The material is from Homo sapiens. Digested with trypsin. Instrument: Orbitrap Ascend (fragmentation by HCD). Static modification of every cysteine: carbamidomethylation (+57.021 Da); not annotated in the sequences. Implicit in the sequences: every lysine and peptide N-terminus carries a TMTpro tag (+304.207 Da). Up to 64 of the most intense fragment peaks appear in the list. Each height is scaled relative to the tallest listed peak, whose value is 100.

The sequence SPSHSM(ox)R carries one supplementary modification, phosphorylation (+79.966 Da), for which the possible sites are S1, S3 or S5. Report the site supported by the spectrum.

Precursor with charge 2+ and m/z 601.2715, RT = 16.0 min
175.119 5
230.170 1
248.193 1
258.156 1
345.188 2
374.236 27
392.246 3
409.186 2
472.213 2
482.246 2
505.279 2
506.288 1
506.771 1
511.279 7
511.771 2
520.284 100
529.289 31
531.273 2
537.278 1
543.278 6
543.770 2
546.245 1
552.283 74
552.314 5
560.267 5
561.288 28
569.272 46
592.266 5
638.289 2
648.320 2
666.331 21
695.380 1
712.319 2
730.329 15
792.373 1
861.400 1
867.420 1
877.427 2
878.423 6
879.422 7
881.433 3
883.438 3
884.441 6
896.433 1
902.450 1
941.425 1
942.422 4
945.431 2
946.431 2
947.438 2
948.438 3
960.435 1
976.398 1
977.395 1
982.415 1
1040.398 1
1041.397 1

Site assignment: S1 (S(ph)PSHSM(ox)R). S1 accounts for b1 at 472.213 and y6 at 730.329, which S3 cannot do. S1 fits y3 at 409.186, b1 at 472.213 and y6 at 730.329; the alternative, S5, fails to.

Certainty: 99%
Fragment annotation:
175.119: y1
409.186: y3
546.245: y4
730.329: y6
472.213: b1
258.156: y2-CH4SO
345.188: y3-CH4SO
482.246: y4-CH4SO
666.331: y6-CH4SO
712.319: y6-H2O
638.289: b3-H2O
695.380: b4-H3PO4
552.283: precursor-H3PO4^2
569.272: precursor-CH4SO^2
592.266: precursor-H2O^2